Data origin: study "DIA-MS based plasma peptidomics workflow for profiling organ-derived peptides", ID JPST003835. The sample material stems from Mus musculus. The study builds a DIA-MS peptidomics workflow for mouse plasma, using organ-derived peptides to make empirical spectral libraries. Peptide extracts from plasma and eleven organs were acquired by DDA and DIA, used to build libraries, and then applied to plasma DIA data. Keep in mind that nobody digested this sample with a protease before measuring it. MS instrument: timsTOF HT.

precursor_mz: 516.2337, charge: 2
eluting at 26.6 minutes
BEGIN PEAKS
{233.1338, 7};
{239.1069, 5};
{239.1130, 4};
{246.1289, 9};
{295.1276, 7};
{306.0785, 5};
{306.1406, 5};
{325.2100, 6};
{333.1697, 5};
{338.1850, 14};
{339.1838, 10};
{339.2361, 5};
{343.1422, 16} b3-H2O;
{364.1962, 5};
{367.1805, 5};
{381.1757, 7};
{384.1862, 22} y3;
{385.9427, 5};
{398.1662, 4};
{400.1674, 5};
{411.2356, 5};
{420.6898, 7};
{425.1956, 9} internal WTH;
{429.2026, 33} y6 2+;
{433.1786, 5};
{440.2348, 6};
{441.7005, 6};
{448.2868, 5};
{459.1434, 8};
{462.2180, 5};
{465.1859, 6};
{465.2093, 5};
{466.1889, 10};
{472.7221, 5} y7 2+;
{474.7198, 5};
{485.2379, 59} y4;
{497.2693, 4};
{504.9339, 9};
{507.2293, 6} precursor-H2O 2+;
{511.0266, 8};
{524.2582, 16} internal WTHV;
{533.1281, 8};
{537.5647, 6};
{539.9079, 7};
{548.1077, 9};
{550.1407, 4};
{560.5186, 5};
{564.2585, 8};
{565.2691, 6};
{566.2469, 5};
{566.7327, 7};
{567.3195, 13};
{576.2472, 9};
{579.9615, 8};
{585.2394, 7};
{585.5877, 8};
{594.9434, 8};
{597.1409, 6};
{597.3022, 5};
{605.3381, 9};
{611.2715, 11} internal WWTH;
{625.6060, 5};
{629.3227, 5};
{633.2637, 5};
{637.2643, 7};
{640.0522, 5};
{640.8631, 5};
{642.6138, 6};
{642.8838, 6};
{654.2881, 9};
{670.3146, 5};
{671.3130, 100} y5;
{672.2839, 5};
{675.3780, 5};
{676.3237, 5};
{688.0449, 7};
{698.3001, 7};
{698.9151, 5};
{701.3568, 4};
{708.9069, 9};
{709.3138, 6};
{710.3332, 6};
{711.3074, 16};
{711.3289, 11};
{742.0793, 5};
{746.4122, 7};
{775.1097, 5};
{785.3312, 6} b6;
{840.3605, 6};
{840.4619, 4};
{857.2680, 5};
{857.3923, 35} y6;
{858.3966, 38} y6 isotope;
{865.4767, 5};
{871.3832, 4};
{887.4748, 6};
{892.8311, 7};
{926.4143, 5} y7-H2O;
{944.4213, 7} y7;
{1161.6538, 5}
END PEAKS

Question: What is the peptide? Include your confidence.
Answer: SSWWTHVE (high)

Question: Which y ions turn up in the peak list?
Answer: y3, y4, y5, y6 and y7.

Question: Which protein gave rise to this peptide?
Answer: Aspartate aminotransferase, mitochondrial (Got2, P05202), residues 30 to 37.